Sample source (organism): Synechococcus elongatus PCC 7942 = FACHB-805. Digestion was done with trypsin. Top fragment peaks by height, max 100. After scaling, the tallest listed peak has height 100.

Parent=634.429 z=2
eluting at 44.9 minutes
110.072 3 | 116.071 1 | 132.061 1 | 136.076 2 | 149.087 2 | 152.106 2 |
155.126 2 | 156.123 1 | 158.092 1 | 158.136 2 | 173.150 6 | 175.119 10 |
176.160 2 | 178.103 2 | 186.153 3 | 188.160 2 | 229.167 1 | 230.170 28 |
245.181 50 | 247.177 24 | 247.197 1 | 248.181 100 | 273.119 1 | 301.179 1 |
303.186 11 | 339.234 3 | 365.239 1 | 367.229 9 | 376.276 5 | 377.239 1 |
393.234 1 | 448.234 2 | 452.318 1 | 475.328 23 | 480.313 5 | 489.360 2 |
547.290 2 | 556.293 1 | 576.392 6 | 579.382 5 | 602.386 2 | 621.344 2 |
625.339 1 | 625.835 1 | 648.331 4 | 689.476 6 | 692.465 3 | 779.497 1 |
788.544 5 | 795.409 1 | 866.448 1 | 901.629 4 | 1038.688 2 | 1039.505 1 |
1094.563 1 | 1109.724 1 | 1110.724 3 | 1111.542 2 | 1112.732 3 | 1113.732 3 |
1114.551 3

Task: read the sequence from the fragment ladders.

With a charge of 2+, the precursor at m/z 634.429 amounts to 1266.843 Da as a neutral molecule.

y ions: C-terminus first, starting mass water plus a proton (19.018):
y1 376.276: +357.258 = K(+229.16)
y2 489.360: +113.084 = L/I
y3 576.392: +87.032 = S
y4 689.476: +113.084 = L/I
y5 788.544: +99.068 = V
y6 901.629: +113.085 = L/I
The last y ion falls 366.22 short of MH+, which corresponds to H with the terminal +229.16

Reading from the N-terminal end, the b series starts at a proton (1.007):
b1 367.229: +366.222 = H with the terminal +229.16
b2 480.313: +113.084 = L/I
b3 579.382: +99.069 = V
b4 692.465: +113.083 = L/I
b5 779.497: +87.032 = S
Subtracting water and the last b ion from MH+: 470.34 = a gap, perhaps K(+229.16) + L/I

Answer: the peptide is [+229.1629]-HLVLSLK[+229.1629], with calculated mass 1266.843 Da. The steps do not tell L from I, so the letters chosen there are not shown by the ladders.

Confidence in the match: 0.99
Labelled peaks: y1 (376.276), y2 (489.360), y3 (576.392), y4 (689.476), y5 (788.544), y6 (901.629), b1 (367.229), b2 (480.313), b3 (579.382), b4 (692.465), b5 (779.497), a1 (339.234), a2 (452.318), imm(H) (110.072), cleaved tag (230.170)
Apparently also in the isolation window: [+229.1629]-YLDSSALDR, charge 2, m/z 634.84; its peaks: y1 (175.119), b3 (621.344), y6 (648.331), b5 (795.409), b6 (866.448), b8 (1094.563)